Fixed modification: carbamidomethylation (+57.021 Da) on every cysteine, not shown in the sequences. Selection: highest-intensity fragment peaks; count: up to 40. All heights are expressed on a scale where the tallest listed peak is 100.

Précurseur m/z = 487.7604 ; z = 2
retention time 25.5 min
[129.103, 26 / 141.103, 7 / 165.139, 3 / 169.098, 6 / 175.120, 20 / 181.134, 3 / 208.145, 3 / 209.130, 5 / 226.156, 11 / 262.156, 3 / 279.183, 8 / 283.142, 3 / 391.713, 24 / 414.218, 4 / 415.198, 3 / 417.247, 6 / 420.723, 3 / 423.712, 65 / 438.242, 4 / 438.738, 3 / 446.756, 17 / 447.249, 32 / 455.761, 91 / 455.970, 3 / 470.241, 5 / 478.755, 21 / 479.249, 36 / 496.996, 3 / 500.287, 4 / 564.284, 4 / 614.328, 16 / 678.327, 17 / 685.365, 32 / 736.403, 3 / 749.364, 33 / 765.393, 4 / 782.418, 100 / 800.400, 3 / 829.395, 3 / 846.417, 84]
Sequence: KPANM(+15.99)LER
How sure: near certain, 99%
Modified residues: oxidation on M5; Calculated mass: 973.5015 Da; Error: +4.9 ppm; Bond coverage: 6 of 7; Species: Homo sapiens; Observed mass: 973.506 Da; Stretches of unproven order: L6-E7
Explained peaks: {"141.103": "internal-PA-CO", "169.098": "internal-PA", "175.120": "y1", "208.145": "b2-H2O", "209.130": "b2-NH3", "226.156": "b2", "279.183": "b3-H2O", "283.142": "internal-PAN", "391.713": "y7-CH4SO++", "415.198": "y7-NH3++", "417.247": "y3", "423.712": "y7++", "455.761": "p-CH4SO++", "478.755": "p-H2O++", "479.249": "p-NH3++", "500.287": "y4-CH4SO", "564.284": "y4", "614.328": "y5-CH4SO", "678.327": "y5", "685.365": "y6-CH4SO", "736.403": "b7-CH4SO", "749.364": "y6", "782.418": "y7-CH4SO", "800.400": "b7", "829.395": "y7-NH3", "846.417": "y7"}

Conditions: Species sampled: Homo sapiens. Precursors were fragmented using HCD.